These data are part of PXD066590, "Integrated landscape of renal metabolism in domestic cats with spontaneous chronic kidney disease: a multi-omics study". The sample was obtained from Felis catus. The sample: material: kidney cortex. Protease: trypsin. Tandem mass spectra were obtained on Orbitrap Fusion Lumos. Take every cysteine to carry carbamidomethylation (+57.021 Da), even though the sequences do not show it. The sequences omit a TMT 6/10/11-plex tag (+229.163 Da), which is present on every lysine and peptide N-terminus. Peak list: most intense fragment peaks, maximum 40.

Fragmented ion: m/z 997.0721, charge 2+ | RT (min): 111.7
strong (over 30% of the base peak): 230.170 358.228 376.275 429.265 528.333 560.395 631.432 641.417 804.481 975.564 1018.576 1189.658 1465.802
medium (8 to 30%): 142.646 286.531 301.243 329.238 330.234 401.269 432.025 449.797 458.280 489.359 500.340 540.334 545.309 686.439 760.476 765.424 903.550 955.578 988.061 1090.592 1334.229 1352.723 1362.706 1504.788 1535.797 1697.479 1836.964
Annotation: cleaved tag at 230.170 | a1 at 330.234 | b1 at 358.228 | y1 at 376.275 | a2 at 401.269 | b2 at 429.265 | y2 at 489.359 | a3 at 500.340 | b3 at 528.333 | y3 at 560.395 | y4 at 631.432 | b4 at 641.417 | y5 at 760.476 | b5 at 804.481 | b6 at 903.550 | y7 at 975.564 | precursor-H2O 2+ at 988.061 | b7 at 1018.576 | y8 at 1090.592 | y9 at 1189.658 | y10 at 1352.723 | b10 at 1362.706 | y11 at 1465.802 | b12 at 1504.788
Putative IDs:
1) QAVLYVDSQEAALK: 99%
Formula: C84[13C]8H151N19[15N]2O27; Calculated monoisotopic mass: 1992.1297 Da; Cleavages seen: 12 of 13; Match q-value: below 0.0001; From protein: Ketimine reductase mu-crystallin (CRYM, A0ABI7YTM2); Position in protein: 243-256; Observed mass: 1992.130 Da; Stretches of unproven order: S8-Q9